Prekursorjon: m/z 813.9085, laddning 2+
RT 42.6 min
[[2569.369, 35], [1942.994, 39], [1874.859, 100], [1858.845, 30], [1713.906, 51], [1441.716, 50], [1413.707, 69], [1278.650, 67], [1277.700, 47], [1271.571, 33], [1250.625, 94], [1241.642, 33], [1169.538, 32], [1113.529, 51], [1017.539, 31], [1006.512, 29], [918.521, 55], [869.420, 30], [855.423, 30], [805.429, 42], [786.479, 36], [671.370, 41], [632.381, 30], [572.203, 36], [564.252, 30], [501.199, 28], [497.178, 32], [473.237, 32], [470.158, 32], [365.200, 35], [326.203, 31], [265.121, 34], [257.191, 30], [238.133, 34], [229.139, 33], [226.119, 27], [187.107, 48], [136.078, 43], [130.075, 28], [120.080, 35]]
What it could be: {"AAARGSGSNPARPGGFPG": "fairly confident, 90%"}
PTMs: none; Chemical formula: C68H107N25O22; Calculated mass: 1625.8023 Da; Precursor mass error: +0.1 ppm; Bonds covered: 5 of 17; From protein: RNA-binding protein Musashi homolog 2 (MSI2, Q96DH6); Position in protein: 258-275; Neutral mass: 1625.802 Da; Stretches of unproven order: R4-S6, G7-N9, A11-G14, G15-G18
Labelled peaks: 120.080 immonium F, 855.423 y9, 869.420 b10, 1113.529 y12, 1250.625 b14, 1413.707 y15

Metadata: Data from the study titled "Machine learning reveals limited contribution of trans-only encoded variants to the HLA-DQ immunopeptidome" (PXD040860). Sample species: Homo sapiens. Measurement was carried out with no protease digestion. Instrument | TripleTOF 5600.